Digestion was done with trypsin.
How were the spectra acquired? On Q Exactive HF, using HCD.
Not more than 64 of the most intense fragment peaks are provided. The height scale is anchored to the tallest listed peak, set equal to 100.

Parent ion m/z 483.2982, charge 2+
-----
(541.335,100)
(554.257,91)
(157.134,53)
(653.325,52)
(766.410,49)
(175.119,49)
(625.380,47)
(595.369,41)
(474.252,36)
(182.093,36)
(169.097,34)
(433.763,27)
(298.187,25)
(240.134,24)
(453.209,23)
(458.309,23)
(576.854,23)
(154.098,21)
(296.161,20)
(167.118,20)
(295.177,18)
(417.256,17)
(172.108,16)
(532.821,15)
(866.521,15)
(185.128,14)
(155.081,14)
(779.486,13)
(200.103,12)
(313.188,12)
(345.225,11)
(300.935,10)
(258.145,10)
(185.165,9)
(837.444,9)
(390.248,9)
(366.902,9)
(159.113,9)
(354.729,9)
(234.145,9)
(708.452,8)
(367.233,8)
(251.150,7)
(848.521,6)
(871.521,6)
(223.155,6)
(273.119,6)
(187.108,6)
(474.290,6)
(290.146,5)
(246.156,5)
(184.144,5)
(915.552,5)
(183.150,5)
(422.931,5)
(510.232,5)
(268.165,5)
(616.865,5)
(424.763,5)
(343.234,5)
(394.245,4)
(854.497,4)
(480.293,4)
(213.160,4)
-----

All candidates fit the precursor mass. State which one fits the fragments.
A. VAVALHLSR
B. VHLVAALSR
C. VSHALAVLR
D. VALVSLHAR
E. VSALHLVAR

Option E, VSALHLVAR. Count of matched b and y ions: 5 for A, 3 for B, 7 for C, 4 for D and 14 for E.

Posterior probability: 99%
Marked peaks: 159.11 = a2; 169.10 = b2-H2O; 175.12 = y1; 187.11 = b2; 240.13 = b3-H2O; 246.16 = y2; 258.15 = b3; 298.19 = y5^2+; 345.23 = y3; 354.73 = y6^2+; 390.25 = y7^2+; 424.76 = y8-H2O^2+; 433.76 = y8^2+; 458.31 = y4; 474.29 = precursor-H2O^2+; 595.37 = y5; 708.45 = y6; 779.49 = y7; 866.52 = y8
Probably mixed in: QALVTYDR (2+), giving 200.10 = b2; 290.15 = y2; 313.19 = b3; 453.21 = y3; 554.26 = y4; 653.33 = y5; 766.41 = y6; 837.44 = y7